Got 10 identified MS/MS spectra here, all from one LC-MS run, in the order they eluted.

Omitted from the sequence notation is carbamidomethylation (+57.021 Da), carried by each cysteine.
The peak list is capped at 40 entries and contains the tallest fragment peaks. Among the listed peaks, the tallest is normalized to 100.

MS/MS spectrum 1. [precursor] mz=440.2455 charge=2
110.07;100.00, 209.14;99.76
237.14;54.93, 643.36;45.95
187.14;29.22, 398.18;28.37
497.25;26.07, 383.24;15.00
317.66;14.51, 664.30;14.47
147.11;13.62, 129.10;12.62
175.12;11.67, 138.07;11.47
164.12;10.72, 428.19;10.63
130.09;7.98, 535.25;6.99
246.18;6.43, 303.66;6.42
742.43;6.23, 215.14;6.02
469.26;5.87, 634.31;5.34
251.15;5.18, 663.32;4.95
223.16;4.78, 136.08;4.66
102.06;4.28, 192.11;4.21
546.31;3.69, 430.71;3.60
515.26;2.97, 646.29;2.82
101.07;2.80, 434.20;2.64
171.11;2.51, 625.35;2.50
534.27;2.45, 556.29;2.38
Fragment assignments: 147.11 is y1; 246.18 is y2; 383.24 is y3; 546.31 is y4; 643.36 is y5; 742.43 is y6; 237.14 is b2; 497.25 is b4; 634.31 is b5; 317.66 is b5++; 129.10 is y1-H2O; 130.09 is y1-NH3; 209.14 is a2; 469.26 is a4; 398.18 is internal-PYH; 110.07 is immonium H; 136.08 is immonium Y
Putative IDs:
- HVPYHVK, high
Chemical formula: C42H62N12O9
Calculated monoisotopic mass: 878.4763 Da
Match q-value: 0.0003
Source protein: Putative cuticle protein (BmorCPG13, C0H6E0)
Order taken from the database: none

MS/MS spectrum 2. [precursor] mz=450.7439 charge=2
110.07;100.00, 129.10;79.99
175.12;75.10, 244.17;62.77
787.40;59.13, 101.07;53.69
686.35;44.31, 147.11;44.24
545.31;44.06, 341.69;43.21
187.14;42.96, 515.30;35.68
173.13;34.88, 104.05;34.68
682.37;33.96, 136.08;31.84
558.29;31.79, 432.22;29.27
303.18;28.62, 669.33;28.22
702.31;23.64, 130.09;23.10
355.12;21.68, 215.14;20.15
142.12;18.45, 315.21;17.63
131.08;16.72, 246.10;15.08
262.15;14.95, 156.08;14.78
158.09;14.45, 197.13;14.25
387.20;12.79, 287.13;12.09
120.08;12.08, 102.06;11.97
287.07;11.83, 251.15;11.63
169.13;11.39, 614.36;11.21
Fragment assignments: 147.11 is y1; 244.17 is y2; 315.21 is y3; 558.29 is y5; 686.35 is y6; 787.40 is y7; 215.14 is b2; 129.10 is y1-H2O; 130.09 is y1-NH3; 669.33 is y6-NH3; 197.13 is b2-H2O; 187.14 is a2; 101.07 is immonium Q; 102.06 is immonium E
Putative IDs:
- LTQNEAPK, high
Chemical formula: C38H65N11O14
Calculated monoisotopic mass: 899.4712 Da
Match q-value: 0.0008
Source protein: Protein odr-4 homolog (A0A8R2AP65)
Order taken from the database: N4-E5

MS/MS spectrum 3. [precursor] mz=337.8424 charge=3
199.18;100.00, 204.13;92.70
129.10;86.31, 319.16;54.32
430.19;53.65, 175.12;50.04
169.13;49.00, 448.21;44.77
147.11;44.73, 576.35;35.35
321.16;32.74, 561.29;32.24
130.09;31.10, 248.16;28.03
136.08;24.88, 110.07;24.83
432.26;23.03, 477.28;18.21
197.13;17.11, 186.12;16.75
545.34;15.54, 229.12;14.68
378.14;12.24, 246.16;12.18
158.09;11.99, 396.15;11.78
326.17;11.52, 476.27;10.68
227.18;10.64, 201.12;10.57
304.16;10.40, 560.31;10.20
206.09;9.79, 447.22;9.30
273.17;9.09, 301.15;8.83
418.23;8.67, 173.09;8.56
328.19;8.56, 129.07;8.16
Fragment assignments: 147.11 is y1; 204.13 is y2; 319.16 is y3; 418.23 is y4; 229.12 is b2; 129.10 is y1-H2O; 130.09 is y1-NH3; 186.12 is y2-H2O; 301.15 is y3-H2O; 201.12 is a2; 396.15 is internal-EEH; 110.07 is immonium H
Putative IDs:
- VEEHVVDGK, high
Chemical formula: C43H70N12O16
Calculated monoisotopic mass: 1010.5033 Da
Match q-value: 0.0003
Source protein: RNA-splicing ligase RtcB homolog (101739631, A0A8R2AGW5)
Order taken from the database: V1-E2, E3-V5

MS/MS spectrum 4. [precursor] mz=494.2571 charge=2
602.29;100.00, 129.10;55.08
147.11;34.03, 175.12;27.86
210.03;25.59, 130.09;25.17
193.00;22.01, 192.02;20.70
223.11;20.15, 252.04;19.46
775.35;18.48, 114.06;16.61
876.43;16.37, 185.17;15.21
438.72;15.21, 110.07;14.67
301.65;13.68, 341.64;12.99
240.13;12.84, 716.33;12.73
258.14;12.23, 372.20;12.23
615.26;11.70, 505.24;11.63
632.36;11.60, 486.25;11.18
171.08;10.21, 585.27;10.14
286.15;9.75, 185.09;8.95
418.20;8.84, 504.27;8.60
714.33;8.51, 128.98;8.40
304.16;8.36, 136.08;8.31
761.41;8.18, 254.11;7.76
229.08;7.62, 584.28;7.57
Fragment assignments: 175.12 is y1; 775.35 is y7; 185.17 is a2; 110.07 is immonium H
Putative IDs:
- LVTGHMSSR, fairly high
Chemical formula: C40H70N14O13S
Calculated monoisotopic mass: 986.4967 Da
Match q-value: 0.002
Source protein: Protein FAM98A (A0A8R2R9G0)
Order taken from the database: L1-V2, T3-S8

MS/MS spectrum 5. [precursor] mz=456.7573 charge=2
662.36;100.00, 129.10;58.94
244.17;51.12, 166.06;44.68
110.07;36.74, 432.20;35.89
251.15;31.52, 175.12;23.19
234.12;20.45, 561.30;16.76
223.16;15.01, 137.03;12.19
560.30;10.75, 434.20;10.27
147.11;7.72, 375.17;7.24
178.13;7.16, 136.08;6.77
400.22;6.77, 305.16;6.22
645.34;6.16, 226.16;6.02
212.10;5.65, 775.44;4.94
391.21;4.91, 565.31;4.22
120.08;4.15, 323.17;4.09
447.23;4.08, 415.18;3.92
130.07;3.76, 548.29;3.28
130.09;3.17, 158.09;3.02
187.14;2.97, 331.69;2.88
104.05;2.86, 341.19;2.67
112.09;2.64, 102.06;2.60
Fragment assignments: 175.12 is y1; 565.31 is y4; 662.36 is y5; 331.69 is y5++; 400.22 is y6++; 251.15 is b2; 158.09 is y1-NH3; 548.29 is y4-NH3; 645.34 is y5-NH3; 323.17 is y5-NH3++; 223.16 is a2; 212.10 is internal-PN; 375.17 is internal-PNY; 110.07 is immonium H; 112.09 is immonium R-NH3; 136.08 is immonium Y
Putative IDs:
- IHPNYLR, fairly high
Chemical formula: C42H65N13O10
Calculated monoisotopic mass: 911.4977 Da
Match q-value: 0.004
Order taken from the database: N4-L6

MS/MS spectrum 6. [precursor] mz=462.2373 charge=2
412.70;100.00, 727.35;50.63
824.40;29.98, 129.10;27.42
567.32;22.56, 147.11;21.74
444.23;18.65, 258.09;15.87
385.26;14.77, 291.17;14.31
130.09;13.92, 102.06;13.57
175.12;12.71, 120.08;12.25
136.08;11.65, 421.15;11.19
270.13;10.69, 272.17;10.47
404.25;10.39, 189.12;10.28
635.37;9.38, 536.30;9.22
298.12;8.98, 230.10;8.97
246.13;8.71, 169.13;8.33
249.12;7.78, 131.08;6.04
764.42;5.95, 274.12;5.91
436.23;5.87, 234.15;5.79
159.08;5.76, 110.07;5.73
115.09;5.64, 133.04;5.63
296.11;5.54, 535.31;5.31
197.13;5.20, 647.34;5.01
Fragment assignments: 147.11 is y1; 234.15 is y2; 291.17 is y3; 404.25 is y4; 567.32 is y5; 727.35 is y6; 824.40 is y7; 412.70 is y7++; 197.13 is b2; 129.10 is y1-H2O; 130.09 is y1-NH3; 169.13 is a2; 230.10 is internal-PC-CO; 258.09 is internal-PC; 421.15 is internal-PCY; 133.04 is immonium C(cam); 136.08 is immonium Y
Putative IDs:
- VPCYLGSK, high
Chemical formula: C41H66N10O12S
Calculated monoisotopic mass: 922.4582 Da
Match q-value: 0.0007
Source protein: Fructose-1,6-bisphosphatase isozyme 2 (732915, Q1HQ57)
Order taken from the database: none

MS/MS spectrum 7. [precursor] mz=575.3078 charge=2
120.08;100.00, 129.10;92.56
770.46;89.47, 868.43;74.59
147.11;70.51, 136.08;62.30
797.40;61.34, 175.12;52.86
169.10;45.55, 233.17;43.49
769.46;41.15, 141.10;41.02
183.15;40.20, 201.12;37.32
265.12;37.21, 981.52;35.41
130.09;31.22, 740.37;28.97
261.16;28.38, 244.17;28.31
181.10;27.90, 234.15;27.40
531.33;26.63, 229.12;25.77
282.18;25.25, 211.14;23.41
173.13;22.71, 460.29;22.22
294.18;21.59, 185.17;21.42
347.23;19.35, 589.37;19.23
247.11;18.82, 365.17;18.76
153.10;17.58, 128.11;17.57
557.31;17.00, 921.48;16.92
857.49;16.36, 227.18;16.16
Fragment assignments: 175.12 is y1; 740.37 is y6; 797.40 is y7; 868.43 is y8; 981.52 is y9; 169.10 is b2; 282.18 is b3; 141.10 is a2; 120.08 is immonium F; 136.08 is immonium Y
Putative IDs:
- APLAGPYAFSR, high
Chemical formula: C54H80N14O14
Calculated monoisotopic mass: 1148.5978 Da
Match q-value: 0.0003
Source protein: TEP1-F (A0A8R2AHK5)
Order taken from the database: A1-P2, P6-S10

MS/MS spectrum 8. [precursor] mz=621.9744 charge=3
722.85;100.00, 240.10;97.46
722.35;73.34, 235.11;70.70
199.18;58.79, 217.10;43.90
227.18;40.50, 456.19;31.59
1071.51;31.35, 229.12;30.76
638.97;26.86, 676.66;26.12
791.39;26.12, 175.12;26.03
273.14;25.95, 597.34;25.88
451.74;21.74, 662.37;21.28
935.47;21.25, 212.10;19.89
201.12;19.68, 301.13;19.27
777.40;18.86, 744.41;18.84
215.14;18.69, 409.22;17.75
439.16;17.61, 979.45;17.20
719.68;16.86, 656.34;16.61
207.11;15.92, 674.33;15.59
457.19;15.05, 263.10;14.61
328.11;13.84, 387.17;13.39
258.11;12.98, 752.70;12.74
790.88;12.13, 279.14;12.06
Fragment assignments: 175.12 is y1; 597.34 is y5; 744.41 is y6; 1071.51 is y9; 301.13 is b2; 656.34 is b5; 273.14 is a2
Putative IDs:
- HYIELHPDDFPVPER, fairly high
Chemical formula: C86H122N22O25
Calculated monoisotopic mass: 1862.8951 Da
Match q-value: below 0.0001
Source protein: NADH dehydrogenase [ubiquinone] 1 subunit C2 (A0A8R2M092)
Order taken from the database: H1-Y2, I3-L5, P7-D9, P11-E14

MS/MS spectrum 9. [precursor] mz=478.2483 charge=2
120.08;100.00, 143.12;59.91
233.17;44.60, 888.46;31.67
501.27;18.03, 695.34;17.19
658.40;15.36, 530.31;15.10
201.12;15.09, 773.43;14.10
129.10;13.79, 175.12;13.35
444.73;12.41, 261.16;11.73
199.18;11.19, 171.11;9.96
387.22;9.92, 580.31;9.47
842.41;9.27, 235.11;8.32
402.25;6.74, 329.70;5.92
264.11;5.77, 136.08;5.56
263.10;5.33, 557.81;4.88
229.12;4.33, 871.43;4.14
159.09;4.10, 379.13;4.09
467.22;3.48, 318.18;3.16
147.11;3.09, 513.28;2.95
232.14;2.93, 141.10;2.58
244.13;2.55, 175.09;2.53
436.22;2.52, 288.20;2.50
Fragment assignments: 175.12 is y1; 467.22 is y3; 580.31 is y4; 695.34 is y5; 842.41 is y6; 261.16 is b2; 233.17 is a2; 201.12 is internal-DL-CO; 229.12 is internal-DL; 235.11 is internal-FD-CO; 263.10 is internal-FD; 120.08 is immonium F; 136.08 is immonium Y
Putative IDs:
- LFDLYER, high
Chemical formula: C45H66N10O13
Calculated monoisotopic mass: 954.4811 Da
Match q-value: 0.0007
Source protein: L-2-hydroxyglutarate dehydrogenase, mitochondrial (A0A8R1WM49)
Order taken from the database: Y5-E6
Probably co-isolated: GLFIIDDKQNLR, charge 3, m/z 477.94; its peaks: 171.11 is b2; 288.20 is y2; 318.18 is b3; 402.25 is y3; 530.31 is y4; 658.40 is y5; 773.43 is y6; 888.46 is y7

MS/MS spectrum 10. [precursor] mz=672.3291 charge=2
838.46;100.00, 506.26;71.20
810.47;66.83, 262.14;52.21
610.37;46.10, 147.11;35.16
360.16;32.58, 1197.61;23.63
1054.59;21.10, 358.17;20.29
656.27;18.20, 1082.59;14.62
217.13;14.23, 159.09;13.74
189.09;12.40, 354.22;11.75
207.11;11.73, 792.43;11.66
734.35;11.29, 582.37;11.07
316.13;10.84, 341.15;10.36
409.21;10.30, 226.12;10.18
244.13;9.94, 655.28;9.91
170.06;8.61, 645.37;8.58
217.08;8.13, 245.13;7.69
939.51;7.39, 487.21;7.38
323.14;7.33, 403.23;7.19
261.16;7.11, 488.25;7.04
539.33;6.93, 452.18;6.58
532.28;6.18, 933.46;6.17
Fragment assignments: 147.11 is y1; 403.23 is y4; 532.28 is y5; 645.37 is y6; 792.43 is y7; 939.51 is y8; 217.08 is b2; 189.09 is a2
Putative IDs:
- DTSTFFLEANAK, fairly high
Chemical formula: C60H90N14O21
Calculated monoisotopic mass: 1342.6405 Da
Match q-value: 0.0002
Source protein: Uncharacterized protein (101735385, A0A8R2C6N2)
Order taken from the database: D1-T2, S3-T4, A9-A11

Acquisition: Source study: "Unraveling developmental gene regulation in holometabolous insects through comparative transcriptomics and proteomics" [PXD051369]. The sample under study is from Bombyx mori. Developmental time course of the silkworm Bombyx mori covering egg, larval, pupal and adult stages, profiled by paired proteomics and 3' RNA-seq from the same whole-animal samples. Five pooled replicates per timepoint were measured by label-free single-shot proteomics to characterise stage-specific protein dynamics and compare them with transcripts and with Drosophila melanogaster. The peptides result from digestion with trypsin. Note that the data were acquired on Orbitrap Exploris 480 with HCD fragmentation.